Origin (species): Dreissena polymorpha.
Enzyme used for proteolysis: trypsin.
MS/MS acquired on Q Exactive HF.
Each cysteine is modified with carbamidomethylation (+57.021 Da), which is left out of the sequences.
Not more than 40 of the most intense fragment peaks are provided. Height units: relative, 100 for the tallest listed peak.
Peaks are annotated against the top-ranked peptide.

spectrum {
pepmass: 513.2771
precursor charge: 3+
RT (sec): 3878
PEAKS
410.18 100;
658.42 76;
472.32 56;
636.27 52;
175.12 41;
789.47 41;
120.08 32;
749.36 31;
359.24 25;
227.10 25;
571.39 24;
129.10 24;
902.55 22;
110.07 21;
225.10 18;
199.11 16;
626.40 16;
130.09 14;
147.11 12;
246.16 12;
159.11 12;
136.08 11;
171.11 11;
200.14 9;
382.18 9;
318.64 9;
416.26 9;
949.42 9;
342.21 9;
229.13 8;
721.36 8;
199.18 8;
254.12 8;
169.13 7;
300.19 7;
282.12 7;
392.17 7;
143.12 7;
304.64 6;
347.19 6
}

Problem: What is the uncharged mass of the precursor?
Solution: That works out to 1536.809 Da: (m/z − 1.00728) × 3.

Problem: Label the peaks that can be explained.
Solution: y1 (175.12) | y2 (246.16) | y3 (359.24) | y4 (472.32) | y5 (571.39) | y6 (658.42) | y7 (789.47) | y8 (902.55) | b2 (225.10) | b3 (282.12) | b4 (410.18) | b5 2+ (254.12) | b6 (636.27) | b6 2+ (318.64) | b7 (749.36) | y2-NH3 (229.13) | y3-NH3 (342.21) | b4-H2O (392.17) | b9-H2O (949.42) | a4 (382.18) | a7 (721.36) | internal-PE-CO (199.11) | internal-PE (227.10) | internal-SVI (300.19) | imm H (110.07)

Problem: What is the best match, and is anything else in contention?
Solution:
1. HSGQPELMSVILAR (confident)

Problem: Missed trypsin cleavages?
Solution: No missed sites.

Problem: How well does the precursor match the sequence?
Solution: The calculated value is m/z 513.2767, and the resulting error is +0.8 ppm.

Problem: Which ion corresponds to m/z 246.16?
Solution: The signal at m/z 246.16 corresponds to y2, namely the last 2 residues (AR), charge 1+.

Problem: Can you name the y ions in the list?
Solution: y1, y2, y3, y4, y5, y6, y7 and y8.